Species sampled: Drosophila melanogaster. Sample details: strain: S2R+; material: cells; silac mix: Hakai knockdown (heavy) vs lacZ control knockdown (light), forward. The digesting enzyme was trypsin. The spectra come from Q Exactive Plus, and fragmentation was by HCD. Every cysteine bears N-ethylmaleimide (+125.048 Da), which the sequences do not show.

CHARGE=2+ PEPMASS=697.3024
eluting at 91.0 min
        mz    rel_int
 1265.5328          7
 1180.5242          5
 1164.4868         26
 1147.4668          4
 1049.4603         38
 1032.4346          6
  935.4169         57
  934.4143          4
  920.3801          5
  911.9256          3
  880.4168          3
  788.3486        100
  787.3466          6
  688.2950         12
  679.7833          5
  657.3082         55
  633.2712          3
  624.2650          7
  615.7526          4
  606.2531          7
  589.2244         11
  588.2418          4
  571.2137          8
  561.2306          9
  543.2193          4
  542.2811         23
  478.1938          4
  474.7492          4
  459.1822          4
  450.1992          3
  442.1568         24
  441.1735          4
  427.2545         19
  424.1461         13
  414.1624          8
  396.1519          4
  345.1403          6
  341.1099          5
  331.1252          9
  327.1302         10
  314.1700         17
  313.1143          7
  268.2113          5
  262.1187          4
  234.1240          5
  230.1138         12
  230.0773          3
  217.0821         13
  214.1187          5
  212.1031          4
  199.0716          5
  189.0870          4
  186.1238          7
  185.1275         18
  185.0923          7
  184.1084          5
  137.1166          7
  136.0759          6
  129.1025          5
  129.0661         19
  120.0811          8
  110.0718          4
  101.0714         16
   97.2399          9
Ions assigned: 185.1275 = y1+ +R[Label:13C(6)15N(4)] | 314.1700 = y2+ +E | 427.2545 = y3+ +I | 542.2811 = y4+ +D | 657.3082 = y5+ +D | 788.3486 = y6+ +M | 935.4169 = y7+ +F | 1049.4603 = y8+ +N | 1164.4868 = y9+ +D | 1265.5328 = y10+ +T | 633.2712 = y10++ | 129.0661 = b2+ +GA | 230.1138 = b3+ +T | 345.1403 = b4+ +D | 459.1822 = b5+ +N | 606.2531 = b6+ +F | 1032.4346 = y8-NH3+ | 1147.4668 = y9-NH3+ | 624.2650 = y10-H2O++ | 212.1031 = b3-H2O+ | 327.1302 = b4-H2O+ | 441.1735 = b5-H2O+ | 442.1568 = b5-NH3+ | 588.2418 = b6-H2O+ | 589.2244 = b6-NH3+ | 101.0714 = a2+ | 688.2950 = precursor-H2O++ | 189.0870 = TD-CO internal | 199.0716 = TD-H2O internal | 217.0821 = TD internal | 230.0773 = DN internal | 234.1240 = NF-CO internal | 262.1187 = NF internal | 313.1143 = TDN-H2O internal | 331.1252 = TDN internal | 478.1938 = TDNF internal | 120.0811 = imm. F
Proposed sequence: GATDNFMDDIER[Label:13C(6)15N(4)] - near certain
Elemental formula: C50[13C]6H86N12[15N]4O23S; Precursor mass error: +3.4 ppm; Matched intensity: 79%; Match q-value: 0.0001; From protein: T-complex protein 1 subunit theta (CCT8, Q7K3J0); Location: 379-390; Species: Drosophila melanogaster; Precursor neutral mass: 1392.590 Da